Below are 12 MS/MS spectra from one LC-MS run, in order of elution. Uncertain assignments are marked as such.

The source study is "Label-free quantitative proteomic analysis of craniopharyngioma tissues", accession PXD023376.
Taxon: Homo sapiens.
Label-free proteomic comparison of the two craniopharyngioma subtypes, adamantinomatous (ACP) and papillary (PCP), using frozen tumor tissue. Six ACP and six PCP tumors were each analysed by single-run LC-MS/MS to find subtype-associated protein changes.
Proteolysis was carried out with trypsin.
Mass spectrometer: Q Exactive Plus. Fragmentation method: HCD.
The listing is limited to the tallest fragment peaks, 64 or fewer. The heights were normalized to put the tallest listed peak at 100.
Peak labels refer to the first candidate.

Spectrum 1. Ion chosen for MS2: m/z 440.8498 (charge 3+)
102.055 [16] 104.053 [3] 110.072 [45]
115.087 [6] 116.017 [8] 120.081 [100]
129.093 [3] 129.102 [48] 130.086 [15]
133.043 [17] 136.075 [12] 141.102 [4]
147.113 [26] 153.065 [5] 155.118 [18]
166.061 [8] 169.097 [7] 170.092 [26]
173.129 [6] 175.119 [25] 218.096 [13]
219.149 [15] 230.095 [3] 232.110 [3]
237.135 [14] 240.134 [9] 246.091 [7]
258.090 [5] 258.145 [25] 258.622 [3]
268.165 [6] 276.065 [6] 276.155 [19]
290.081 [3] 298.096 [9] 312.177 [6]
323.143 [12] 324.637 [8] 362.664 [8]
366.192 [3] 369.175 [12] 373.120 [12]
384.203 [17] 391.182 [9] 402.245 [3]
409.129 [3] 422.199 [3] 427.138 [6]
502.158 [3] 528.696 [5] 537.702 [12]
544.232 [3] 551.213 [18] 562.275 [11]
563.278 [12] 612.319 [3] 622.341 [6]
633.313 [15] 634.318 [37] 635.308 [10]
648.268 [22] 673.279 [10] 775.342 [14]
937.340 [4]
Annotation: 102.055 Imm-E, 110.072 Imm-H, 120.081 Imm-F, 129.102 y1-H2O, 130.086 y1-NH3, 133.043 Imm-C(cam), 147.113 y1, 219.149 a2, 230.095 int(PC(+57.02)-CO), 237.135 int(VH), 258.090 int(PC(+57.02)), 258.145 y2-H2O, 276.065 int(C(+57.02)D), 276.155 y2, 290.081 int(C(+57.02)E), 298.096 int(HC(+57.02)), 324.637 y5²⁺, 366.192 b3-H2O, 373.120 int(PC(+57.02)D), 384.203 b3, 391.182 y3, 409.129 int(HC(+57.02)E-H2O), 427.138 int(HC(+57.02)E), 502.158 int(EPC(+57.02)D), 528.696 y8-H2O²⁺, 537.702 y8²⁺, 544.232 b4, 551.213 y4, 648.268 y5, 673.279 b5, 937.340 y7
Candidate peptides:
* FVHC(+57.02)EPC(+57.02)DEK, probability 99%
Mass error: +0.1 ppm; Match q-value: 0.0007; Taxon: Homo sapiens; Cleavage: one end was not made by the enzyme; Residues whose order the peaks leave open: F1-V2

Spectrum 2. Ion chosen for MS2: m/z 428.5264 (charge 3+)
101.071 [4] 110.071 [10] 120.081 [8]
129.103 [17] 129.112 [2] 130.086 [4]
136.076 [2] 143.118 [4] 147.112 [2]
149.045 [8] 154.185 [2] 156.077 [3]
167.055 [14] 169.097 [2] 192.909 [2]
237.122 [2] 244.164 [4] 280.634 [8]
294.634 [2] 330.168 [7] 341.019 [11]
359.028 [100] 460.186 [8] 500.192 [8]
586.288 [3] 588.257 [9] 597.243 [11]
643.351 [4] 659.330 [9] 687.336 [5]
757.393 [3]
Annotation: 129.103 y1-H2O, 129.112 Imm-R, 130.086 y1-NH3, 147.112 y1, 280.634 b4²⁺, 330.168 b5²⁺, 500.192 y8²⁺, 659.330 b5
Candidate peptides:
* KRC(+57.02)N(+0.98)VSDEM(+15.99)K, probability 50%

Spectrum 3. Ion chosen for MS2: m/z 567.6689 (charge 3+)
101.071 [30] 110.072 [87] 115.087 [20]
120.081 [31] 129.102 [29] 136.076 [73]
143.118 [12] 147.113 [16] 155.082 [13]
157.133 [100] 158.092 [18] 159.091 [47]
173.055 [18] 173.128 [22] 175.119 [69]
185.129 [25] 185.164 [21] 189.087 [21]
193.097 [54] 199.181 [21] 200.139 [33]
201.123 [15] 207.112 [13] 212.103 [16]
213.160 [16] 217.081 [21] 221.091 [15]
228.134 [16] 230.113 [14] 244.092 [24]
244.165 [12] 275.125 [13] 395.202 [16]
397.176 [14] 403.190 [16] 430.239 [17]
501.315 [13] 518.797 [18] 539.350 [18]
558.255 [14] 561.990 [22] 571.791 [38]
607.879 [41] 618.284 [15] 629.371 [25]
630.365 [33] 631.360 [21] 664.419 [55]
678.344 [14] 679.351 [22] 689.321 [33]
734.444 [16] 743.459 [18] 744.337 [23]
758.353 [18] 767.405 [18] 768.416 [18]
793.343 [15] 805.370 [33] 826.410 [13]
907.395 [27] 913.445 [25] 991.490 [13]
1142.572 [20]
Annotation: 101.071 Imm-Q, 110.072 Imm-H, 158.092 y1-NH3, 175.119 y1, 189.087 a2, 217.081 b2, 539.350 y9²⁺, 607.879 y10²⁺, 664.419 y11²⁺
Candidate peptides:
* SERLHRPPVIVLQR with an M+1 precursor, probability 40%

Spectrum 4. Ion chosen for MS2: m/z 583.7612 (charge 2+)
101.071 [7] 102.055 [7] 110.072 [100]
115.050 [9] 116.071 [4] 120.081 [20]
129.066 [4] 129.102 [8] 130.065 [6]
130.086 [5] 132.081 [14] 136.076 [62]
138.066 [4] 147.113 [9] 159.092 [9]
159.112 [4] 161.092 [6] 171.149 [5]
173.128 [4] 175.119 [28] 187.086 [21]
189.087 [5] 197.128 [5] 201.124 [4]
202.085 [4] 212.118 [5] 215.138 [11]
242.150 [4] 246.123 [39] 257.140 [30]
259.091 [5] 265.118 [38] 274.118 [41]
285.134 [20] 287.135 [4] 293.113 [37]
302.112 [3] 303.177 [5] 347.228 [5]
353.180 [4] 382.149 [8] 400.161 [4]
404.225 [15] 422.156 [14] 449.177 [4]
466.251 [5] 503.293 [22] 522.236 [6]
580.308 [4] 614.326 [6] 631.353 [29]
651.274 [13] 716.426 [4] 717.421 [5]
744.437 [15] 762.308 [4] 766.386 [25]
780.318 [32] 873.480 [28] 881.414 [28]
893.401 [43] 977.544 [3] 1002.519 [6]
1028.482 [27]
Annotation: 102.055 Imm-E, 159.092 Imm-W, 246.123 a2, 274.118 b2, 382.149 y6-NH3²⁺, 522.236 y4, 651.274 y5, 762.308 y6-H2O, 780.318 y6, 893.401 y7
Candidate peptides:
* SWIEETMRD, probability 99%
Mass error: +0.4 ppm; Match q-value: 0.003; Taxon: Homo sapiens; Cleavage: one end was not made by the enzyme; Residues whose order the peaks leave open: S1-W2, T6-D9

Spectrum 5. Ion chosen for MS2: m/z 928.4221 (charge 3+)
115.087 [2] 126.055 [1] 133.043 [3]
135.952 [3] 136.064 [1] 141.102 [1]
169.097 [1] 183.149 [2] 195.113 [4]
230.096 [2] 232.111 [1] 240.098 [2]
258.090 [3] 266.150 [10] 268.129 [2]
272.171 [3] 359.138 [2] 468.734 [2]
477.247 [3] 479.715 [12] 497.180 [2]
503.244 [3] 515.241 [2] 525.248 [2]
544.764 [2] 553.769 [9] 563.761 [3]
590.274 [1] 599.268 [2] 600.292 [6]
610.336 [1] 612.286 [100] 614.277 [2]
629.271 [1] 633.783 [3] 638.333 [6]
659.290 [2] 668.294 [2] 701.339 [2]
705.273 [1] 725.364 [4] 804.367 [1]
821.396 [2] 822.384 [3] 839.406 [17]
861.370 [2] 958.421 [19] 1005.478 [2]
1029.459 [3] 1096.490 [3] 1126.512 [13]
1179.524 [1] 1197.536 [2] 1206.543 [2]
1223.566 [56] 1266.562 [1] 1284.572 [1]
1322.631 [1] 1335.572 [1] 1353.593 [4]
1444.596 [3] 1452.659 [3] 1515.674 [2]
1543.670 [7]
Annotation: no assignments
Candidate peptides: unknown

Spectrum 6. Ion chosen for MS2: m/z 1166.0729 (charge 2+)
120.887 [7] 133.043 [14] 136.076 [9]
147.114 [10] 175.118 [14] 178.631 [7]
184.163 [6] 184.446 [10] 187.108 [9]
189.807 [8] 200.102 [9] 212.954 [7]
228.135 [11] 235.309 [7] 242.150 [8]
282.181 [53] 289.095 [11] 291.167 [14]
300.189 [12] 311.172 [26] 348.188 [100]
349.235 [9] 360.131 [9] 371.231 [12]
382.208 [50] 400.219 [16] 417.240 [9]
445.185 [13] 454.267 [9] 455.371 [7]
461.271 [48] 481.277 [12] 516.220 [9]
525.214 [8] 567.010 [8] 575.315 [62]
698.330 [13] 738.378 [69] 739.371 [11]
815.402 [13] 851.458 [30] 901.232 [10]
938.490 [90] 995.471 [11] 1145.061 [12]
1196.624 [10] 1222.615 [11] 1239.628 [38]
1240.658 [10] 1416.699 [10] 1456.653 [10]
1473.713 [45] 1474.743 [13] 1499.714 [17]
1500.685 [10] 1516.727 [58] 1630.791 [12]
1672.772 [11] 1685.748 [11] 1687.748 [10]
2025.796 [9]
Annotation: 133.043 Imm-C(cam), 136.076 Imm-Y, 147.114 y1, 187.108 b2, 200.102 int(AGA), 228.135 int(NL), 242.150 int(LAG), 282.181 b3-H2O, 289.095 int(GAC(+57.02)), 291.167 y3, 300.189 b3, 348.188 y4, 360.131 int(AGAC(+57.02)), 371.231 b4, 461.271 y5, 481.277 b6-H2O, 575.315 y6, 698.330 b8-H2O, 738.378 y7, 815.402 b9, 851.458 y8, 938.490 y9, 1222.615 y12-NH3, 1239.628 y12, 1499.714 y15-NH3, 1516.727 y15
Candidate peptides:
* VSLAGAC(+57.02)GVGGYGSR(+0.98)SLYNLGGSK, probability 99%
Mass error: -0.5 ppm; Taxon: Homo sapiens; Residues whose order the peaks leave open: V1-S2, G5-V9, G10-Y12, G13-R15, G22-S23

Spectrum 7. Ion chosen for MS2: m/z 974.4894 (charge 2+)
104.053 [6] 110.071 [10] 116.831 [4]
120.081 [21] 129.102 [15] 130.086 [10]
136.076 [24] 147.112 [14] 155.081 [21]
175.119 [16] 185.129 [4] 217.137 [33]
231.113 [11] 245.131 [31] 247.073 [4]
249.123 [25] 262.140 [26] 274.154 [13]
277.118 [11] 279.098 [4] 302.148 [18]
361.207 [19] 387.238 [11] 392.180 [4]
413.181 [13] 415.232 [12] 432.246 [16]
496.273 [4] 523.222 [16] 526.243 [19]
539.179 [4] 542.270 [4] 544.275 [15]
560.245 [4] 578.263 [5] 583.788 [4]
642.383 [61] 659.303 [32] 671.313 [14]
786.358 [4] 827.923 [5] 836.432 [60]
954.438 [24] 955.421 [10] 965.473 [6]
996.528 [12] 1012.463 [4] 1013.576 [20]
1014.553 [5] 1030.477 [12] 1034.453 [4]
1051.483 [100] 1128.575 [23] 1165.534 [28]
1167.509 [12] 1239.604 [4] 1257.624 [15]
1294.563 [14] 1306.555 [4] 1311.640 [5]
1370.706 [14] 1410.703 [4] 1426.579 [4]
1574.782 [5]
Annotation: 120.081 Imm-F, 129.102 y1-H2O, 130.086 y1-NH3, 147.112 y1, 249.123 a2, 262.140 y2, 277.118 b2, 302.148 int(FPG), 361.207 y3, 413.181 b4-H2O, 415.232 int(PGFL), 432.246 y4, 496.273 int(PLAVD), 544.275 int(PGFLE), 560.245 b5-H2O, 578.263 b5, 642.383 y6, 659.303 int(PGFLEN(+0.98)), 827.923 y15-NH3²⁺, 836.432 y15²⁺, 965.473 precursor-H2O²⁺, 996.528 y9-NH3, 1013.576 y9, 1128.575 y10, 1239.604 y11-H2O, 1257.624 y11, 1370.706 y12, 1574.782 y14
Candidate peptides:
* EFPGFLEN(+0.98)QKDPLAVDK, probability 85%
* EFPGFLENQ(+0.98)KDPLAVDK, probability 10%
Mass error: +0.9 ppm; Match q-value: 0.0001; Taxon: Homo sapiens; Residues whose order the peaks leave open: E1-F2, G4-F5, Q9-D11, P12-L13

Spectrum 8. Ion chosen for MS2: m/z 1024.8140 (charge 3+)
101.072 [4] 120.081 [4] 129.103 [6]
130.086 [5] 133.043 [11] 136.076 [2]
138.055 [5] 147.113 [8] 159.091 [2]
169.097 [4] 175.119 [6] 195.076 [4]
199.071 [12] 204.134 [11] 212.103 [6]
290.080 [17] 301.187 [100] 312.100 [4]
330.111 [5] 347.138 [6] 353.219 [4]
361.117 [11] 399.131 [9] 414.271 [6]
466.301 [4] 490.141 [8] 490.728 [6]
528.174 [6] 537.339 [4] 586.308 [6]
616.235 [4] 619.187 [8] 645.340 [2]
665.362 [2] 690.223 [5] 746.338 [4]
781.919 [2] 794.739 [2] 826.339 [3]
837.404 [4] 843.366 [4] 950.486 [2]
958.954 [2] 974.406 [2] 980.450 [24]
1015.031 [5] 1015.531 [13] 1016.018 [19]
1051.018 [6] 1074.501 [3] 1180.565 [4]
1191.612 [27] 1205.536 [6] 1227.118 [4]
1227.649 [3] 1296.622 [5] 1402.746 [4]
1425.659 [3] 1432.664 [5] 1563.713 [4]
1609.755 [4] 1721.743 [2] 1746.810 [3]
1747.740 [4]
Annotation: 101.072 Imm-Q, 120.081 Imm-F, 133.043 a1, 136.076 Imm-Y, 175.119 y1, 290.080 b2, 361.117 b3
Candidate peptides:
* C(+57.02)EAC(+57.02)HQFITGKVLEAGDKHYHPSC(+57.02)AR with an M+1 precursor, probability 50%

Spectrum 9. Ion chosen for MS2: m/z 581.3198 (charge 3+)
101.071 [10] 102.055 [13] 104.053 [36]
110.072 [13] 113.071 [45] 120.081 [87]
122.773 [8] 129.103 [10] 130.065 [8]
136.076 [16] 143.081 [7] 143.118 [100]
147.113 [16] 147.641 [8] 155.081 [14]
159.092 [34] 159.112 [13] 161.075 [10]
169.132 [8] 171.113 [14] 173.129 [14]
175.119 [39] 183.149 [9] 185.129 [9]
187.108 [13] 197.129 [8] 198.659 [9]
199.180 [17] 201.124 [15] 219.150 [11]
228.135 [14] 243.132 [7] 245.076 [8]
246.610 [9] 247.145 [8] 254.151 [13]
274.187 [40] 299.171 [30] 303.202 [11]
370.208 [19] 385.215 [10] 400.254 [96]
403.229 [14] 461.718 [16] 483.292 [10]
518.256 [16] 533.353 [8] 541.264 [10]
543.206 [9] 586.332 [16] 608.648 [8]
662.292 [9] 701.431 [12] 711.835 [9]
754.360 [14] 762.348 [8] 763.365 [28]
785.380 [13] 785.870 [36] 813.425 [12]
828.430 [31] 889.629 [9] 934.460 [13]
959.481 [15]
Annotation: 101.071 Imm-Q, 104.053 Imm-M, 129.103 y1-H2O, 147.113 y1, 159.092 Imm-W, 228.135 b2, 254.151 int(PGV), 299.171 b3, 303.202 y3, 370.208 int(NALA), 400.254 y4, 483.292 b5, 586.332 y5, 828.430 y7, 959.481 y8
Candidate peptides:
* LNALAISVMNQWPGVK with an M+1 precursor, probability 99%
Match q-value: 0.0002; Taxon: Homo sapiens; Residues whose order the peaks leave open: L1-N2, L4-A5, I6-V8, N10-Q11, G14-V15

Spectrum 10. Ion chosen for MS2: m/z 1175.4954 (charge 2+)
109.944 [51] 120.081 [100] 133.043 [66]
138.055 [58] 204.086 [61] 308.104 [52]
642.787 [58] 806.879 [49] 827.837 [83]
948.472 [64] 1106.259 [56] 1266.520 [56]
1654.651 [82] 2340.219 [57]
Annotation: no assignments
Candidate peptides: no confident match

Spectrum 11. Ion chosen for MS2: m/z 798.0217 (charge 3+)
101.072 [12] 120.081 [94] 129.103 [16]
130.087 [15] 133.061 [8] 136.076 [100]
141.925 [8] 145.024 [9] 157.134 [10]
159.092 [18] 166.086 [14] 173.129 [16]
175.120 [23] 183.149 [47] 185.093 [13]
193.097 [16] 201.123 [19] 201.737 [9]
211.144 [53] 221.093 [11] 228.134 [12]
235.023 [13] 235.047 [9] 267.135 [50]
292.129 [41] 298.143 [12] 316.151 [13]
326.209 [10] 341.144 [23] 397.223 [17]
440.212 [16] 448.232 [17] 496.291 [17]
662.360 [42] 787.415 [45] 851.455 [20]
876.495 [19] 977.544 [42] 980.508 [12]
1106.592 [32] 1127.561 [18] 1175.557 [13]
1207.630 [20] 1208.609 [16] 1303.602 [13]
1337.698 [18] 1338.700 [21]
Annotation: no assignments
Candidate peptides: none found

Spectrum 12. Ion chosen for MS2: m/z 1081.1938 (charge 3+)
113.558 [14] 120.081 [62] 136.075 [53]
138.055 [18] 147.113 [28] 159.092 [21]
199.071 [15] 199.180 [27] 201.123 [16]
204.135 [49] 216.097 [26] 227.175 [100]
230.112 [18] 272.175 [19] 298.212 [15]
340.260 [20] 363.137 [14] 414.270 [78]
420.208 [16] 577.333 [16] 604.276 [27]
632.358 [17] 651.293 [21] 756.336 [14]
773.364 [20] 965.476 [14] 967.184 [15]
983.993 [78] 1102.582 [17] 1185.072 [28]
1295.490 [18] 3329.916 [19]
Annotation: 136.075 Imm-Y, 147.113 y1, 159.092 Imm-W, 199.071 b2-NH3, 199.180 int(LL-CO), 201.123 int(SL), 204.135 y2, 216.097 b2, 227.175 int(LL), 414.270 y4, 577.333 y5, 756.336 b7-NH3, 773.364 b7, 983.993 y17²⁺, 1185.072 y20²⁺
Candidate peptides:
* NTEDSLLVSWEPSSQVDHYLLSYYPLGK with an M+1 precursor, probability 90%
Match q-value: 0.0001; Taxon: Homo sapiens; Residues whose order the peaks leave open: N1-T2, E3-L7, S9-E11, P12-Y23, P25-L26